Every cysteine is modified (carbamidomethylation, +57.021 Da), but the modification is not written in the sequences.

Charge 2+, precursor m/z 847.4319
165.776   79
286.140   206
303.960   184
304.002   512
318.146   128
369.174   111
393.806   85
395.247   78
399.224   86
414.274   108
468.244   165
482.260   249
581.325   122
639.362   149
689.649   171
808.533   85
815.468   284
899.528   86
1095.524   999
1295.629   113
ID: DAVITVPAYFNQAER (confidence 0.60); alternatively another sequence or form (confidence 0.40)
Peak annotations: 286.14 is b(3), 399.22 is b(4), 482.26 is b(5)-H2O, 581.33 is b(6)-H2O, 1095.52 is y(9), 1295.63 is y(11)

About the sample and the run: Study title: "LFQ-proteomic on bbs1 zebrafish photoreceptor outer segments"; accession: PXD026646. The biological source of the sample is Danio rerio. Sample conditions: material: photoreceptor outer segments (retina); genotype: bbs1 knockout; time: adult, 5 months; extract: sucrose gradient enriched outer segments. enzyme=trypsin. Run on Q Exactive HF, fragmented with HCD.